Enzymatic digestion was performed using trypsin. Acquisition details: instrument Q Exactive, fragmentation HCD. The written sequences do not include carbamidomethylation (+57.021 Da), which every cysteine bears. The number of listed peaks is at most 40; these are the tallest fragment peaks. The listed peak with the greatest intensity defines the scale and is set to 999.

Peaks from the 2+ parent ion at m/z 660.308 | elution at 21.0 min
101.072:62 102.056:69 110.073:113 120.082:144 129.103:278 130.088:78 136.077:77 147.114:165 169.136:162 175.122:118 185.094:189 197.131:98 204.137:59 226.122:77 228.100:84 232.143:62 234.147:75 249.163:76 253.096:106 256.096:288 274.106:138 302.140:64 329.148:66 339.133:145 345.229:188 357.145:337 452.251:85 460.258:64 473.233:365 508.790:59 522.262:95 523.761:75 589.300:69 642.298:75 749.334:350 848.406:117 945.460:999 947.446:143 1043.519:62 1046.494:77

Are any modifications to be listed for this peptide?
Nope.

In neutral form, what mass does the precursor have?
1318.601 Da, from (m/z − 1.00728) × 2.

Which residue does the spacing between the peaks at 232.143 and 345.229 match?
The residue matching the gap of 113.086 is leucine or isoleucine (L/I), residue mass 113.084.

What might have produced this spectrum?
DGTTPVCEDIGR
P(correct): 99%

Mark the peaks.
y1+ (175.122); y2+ (232.143); y3+ (345.229); y4+ (460.258); y5+ (589.300); y6+ (749.334); y7+ (848.406); y8+ (945.460); y8++ (473.233); y9+ (1046.494); y9++ (523.761); b3+ (274.106); b3-H2O+ (256.096); b4-H2O+ (357.145); internal PV-CO (169.136); internal PV (197.131); imm(E) (102.056)

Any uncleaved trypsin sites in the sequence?
None were missed.

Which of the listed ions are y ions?
y1, y2, y3, y4, y5, y6, y7, y8 and y9.

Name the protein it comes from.
Cytochrome b-c1 complex subunit 1, mitochondrial (UQCRC1, P31930), residues 404 to 415.

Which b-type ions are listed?
b3.